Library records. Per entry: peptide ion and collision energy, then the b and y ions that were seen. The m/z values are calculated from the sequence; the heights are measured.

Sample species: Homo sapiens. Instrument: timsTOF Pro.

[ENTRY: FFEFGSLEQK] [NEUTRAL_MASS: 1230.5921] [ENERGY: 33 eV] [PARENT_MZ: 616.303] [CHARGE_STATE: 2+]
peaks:
1. 275.171  52 <y2>
2. 295.144  885 <b2>
3. 404.214  255 <y3>
4. 424.187  417 <b3>
5. 517.298  229 <y4>
6. 604.330  234 <y5>
7. 628.277  474 <b5>
8. 661.352  1000 <y6>
9. 715.309  245 <b6>
10. 808.420  854 <y7>
11. 937.463  484 <y8>
12. 957.435  219 <b8>
13. 1084.531  250 <y9>
14. 1085.494  260 <b9>

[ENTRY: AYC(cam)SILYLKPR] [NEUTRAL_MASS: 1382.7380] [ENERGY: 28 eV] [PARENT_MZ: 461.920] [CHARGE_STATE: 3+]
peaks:
1. 257.179  485 <y4++>
2. 272.172  591 <y2>
3. 338.711  485 <y5++>
4. 395.138  553 <b3>
5. 395.253  417 <y6++>
6. 400.267  811 <y3>
7. 451.795  356 <y7++>
8. 495.311  788 <y8++>
9. 513.351  1000 <y4>
10. 575.326  500 <y9++>
11. 595.254  356 <b5>
12. 676.414  909 <y5>
13. 708.339  606 <b6>
14. 789.498  894 <y6>
15. 902.582  371 <y7>
16. 989.614  326 <y8>

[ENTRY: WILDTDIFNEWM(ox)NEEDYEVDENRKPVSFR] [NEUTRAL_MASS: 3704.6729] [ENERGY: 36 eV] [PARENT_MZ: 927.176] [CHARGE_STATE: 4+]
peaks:
1. 300.171  771 <b2>
2. 413.255  428 <b3>
3. 502.293  343 <y8++>
4. 528.282  419 <b4>
5. 566.815  819 <y9++>
6. 605.341  914 <y5>
7. 624.328  428 <y10++>
8. 629.329  257 <b5>
9. 673.862  609 <y11++>
10. 738.384  619 <y12++>
11. 744.356  352 <b6>
12. 819.915  305 <y13++>
13. 857.440  390 <b7>
14. 877.429  562 <y14++>
15. 941.950  438 <y15++>
16. 1003.580  248 <y8>
17. 1004.509  95 <b8>
18. 1006.471  619 <y16++>
19. 1063.493  714 <y17++>
20. 1132.622  257 <y9>
21. 1137.011  428 <y18++>
22. 1230.050  305 <y19++>
23. 1247.594  190 <b10>
24. 1294.572  590 <y20++>
25. 1351.593  1000 <y21++>
26. 1425.127  495 <y22++>
27. 1647.220  400 <y26++>

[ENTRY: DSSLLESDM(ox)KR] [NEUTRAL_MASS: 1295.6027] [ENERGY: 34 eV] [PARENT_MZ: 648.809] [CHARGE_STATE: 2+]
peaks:
1. 290.098  548 <b3>
2. 450.249  534 <y3>
3. 565.276  863 <y4>
4. 652.308  918 <y5>
5. 781.351  863 <y6>
6. 894.435  1000 <y7>
7. 1007.519  329 <y8>

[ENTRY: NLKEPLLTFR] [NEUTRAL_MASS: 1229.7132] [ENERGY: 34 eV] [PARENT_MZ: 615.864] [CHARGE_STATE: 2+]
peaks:
1. 228.134  317 <b2>
2. 322.187  229 <y2>
3. 356.229  268 <b3>
4. 423.235  239 <y3>
5. 485.272  468 <b4>
6. 536.319  229 <y4>
7. 649.403  380 <y5>
8. 746.456  1000 <y6>
9. 808.493  317 <b7>
10. 875.499  332 <y7>
11. 1003.594  400 <y8>

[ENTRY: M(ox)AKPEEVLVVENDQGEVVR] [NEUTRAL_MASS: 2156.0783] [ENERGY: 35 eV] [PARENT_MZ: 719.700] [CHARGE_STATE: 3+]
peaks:
1. 274.187  356 <y2>
2. 347.175  73 <b3>
3. 351.660  158 <b6++>
4. 373.256  129 <y3>
5. 401.194  356 <b7++>
6. 401.706  228 <y7++>
7. 457.736  581 <b8++>
8. 502.298  135 <y4>
9. 507.270  330 <b9++>
10. 523.249  168 <y9++>
11. 556.805  162 <b10++>
12. 559.320  370 <y5>
13. 572.783  274 <y10++>
14. 573.270  175 <b5>
15. 621.326  317 <b11++>
16. 678.859  185 <y12++>
17. 687.378  518 <y6>
18. 702.313  205 <b6>
19. 801.381  1000 <b7>
20. 802.405  317 <y7>
21. 828.401  205 <b15++>
22. 914.465  650 <b8>
23. 916.448  571 <y8>
24. 1013.534  551 <b9>
25. 1045.491  416 <y9>
26. 1112.602  122 <b10>
27. 1144.559  327 <y10>
28. 1241.645  83 <b11>
29. 1243.628  205 <y11>
30. 1355.688  119 <b12>
31. 1356.712  224 <y12>

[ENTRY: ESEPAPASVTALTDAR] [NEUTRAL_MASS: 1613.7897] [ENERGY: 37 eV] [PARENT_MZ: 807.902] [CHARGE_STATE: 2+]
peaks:
1. 346.124  1000 <b3>
2. 462.231  750 <y4>
3. 514.214  724 <b5>
4. 575.315  487 <y5>
5. 646.352  829 <y6>
6. 682.304  500 <b7>
7. 747.400  710 <y7>
8. 846.468  658 <y8>
9. 933.500  724 <y9>
10. 1004.537  303 <y10>
11. 1101.590  540 <y11>
12. 1153.573  540 <b12>
13. 1269.680  750 <y13>